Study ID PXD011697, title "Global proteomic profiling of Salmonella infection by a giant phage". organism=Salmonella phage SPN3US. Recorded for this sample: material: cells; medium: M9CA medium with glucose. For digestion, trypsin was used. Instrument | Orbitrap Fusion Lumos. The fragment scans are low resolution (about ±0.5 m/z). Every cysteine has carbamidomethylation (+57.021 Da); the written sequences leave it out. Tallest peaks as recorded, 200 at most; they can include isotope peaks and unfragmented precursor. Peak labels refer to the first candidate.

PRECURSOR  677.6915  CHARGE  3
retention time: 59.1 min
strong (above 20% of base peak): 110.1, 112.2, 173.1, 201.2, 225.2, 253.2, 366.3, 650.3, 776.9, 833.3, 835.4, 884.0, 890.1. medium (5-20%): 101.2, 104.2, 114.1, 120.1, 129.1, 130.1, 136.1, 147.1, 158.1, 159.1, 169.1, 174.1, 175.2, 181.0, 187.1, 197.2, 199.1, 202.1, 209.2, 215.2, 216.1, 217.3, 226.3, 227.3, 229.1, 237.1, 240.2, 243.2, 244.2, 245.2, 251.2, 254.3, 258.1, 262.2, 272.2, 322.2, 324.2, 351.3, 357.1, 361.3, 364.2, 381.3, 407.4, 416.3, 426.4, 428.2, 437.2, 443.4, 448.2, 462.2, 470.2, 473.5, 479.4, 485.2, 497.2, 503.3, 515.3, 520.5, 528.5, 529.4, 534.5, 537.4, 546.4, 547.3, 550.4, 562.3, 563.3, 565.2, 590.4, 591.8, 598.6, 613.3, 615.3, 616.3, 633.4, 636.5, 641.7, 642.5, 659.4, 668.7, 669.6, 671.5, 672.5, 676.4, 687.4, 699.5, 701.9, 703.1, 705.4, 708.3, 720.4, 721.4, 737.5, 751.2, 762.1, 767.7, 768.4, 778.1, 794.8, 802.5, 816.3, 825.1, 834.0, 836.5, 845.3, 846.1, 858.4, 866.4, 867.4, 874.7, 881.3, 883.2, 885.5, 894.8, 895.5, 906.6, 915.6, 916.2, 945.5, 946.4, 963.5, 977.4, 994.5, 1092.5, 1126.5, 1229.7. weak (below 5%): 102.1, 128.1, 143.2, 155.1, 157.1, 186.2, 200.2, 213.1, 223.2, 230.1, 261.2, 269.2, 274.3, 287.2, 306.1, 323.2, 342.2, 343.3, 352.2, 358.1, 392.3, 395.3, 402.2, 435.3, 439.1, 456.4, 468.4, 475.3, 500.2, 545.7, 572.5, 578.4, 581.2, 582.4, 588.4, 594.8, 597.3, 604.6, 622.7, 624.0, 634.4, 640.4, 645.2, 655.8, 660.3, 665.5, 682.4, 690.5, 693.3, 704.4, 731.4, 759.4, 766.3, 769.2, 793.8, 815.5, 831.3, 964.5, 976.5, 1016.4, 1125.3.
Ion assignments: 110.1 = H immonium, 112.2 = a(1)+, 175.2 = y(1)+, 225.2 = a(2)+, 253.2 = b(2)+, 357.1 = b(9)+++ or y(3)-H2O+, 361.3 = y(7)++, 366.3 = b(3)+, 462.2 = y(4)+, 479.4 = b(4)+, 563.3 = y(5)+, 615.3 = y(11)++, 650.3 = y(6)+, 659.4 = a(6)+, 687.4 = b(6)+, 708.3 = y(13)++, 721.4 = y(7)+, 776.9 = y(14)++, 802.5 = b(7)+, 833.3 = y(15)++, 835.4 = y(8)+, 836.5 = y(8)+ isotope, 890.1 = y(16)++, 963.5 = y(9)+, 964.5 = y(9)+ isotope, 1092.5 = y(10)+, 1229.7 = y(11)+
Interpretation: (+26.02)-ILILHADHEQNASTSTVR (prob. 75%)
Observed mass: 2030.053 Da